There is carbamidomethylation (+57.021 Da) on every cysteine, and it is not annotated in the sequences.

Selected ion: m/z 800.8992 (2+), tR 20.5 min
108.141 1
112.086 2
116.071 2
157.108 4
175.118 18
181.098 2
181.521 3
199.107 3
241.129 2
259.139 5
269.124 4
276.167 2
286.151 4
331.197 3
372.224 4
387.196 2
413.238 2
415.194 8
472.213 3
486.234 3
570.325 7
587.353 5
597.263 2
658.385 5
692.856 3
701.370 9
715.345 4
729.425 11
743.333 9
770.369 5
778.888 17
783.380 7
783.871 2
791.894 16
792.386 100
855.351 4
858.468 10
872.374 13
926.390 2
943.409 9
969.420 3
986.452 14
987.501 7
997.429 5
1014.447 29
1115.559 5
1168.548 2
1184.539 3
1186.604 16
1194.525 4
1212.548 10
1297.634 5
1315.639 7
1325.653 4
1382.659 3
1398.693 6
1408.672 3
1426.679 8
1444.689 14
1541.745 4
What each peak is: 175.118 [y1] | 276.167 [y2] | 587.353 [y5] | 658.385 [y6] | 729.425 [y7] | 858.468 [y8] | 987.501 [y9] | 1115.559 [y10] | 1186.604 [y11] | 1315.639 [y12] | 1444.689 [y13] | 286.151 [b2] | 415.194 [b3] | 486.234 [b4] | 743.333 [b6] | 872.374 [b7] | 943.409 [b8] | 472.213 [b8^2] | 1014.447 [b9] | 1212.548 [b11] | 1426.679 [b13] | 157.108 [y1-H2O] | 259.139 [y2-NH3] | 372.224 [y3-NH3] | 570.325 [y5-NH3] | 1297.634 [y12-H2O] | 269.124 [b2-NH3] | 597.263 [b5-NH3] | 855.351 [b7-NH3] | 926.390 [b8-NH3] | 997.429 [b9-NH3] | 1194.525 [b11-H2O] | 1408.672 [b13-H2O] | 387.196 [a3] | 986.452 [a9] | 1398.693 [a13] | 791.894 [precursor-H2O^2] | 792.386 [precursor-NH3^2] | 181.098 [int(PT-H2O)] | 199.107 [int(PT)] | 413.238 [int(PTLT)] | 112.086 [immonium R-NH3]
Plausible peptides:
- REEAQEEAAPTLTR | 0.99
Modifications: none; Mass error: -0.9 ppm; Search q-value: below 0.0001; Protein: Transmembrane protein (TGME49_311230, A0A125YPQ0); Species: Toxoplasma gondii; Observed mass: 1599.784 Da

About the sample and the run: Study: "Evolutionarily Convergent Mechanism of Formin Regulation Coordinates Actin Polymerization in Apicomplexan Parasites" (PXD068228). Sampled organism(s): Toxoplasma gondii ME49. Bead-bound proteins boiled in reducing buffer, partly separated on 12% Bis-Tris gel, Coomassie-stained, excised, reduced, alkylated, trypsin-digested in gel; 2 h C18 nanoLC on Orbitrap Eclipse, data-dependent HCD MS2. Experimental condition: strain: ME49; extract: in-gel tryptic digest. The proteins had been digested by trypsin. Source instrument: Orbitrap Eclipse.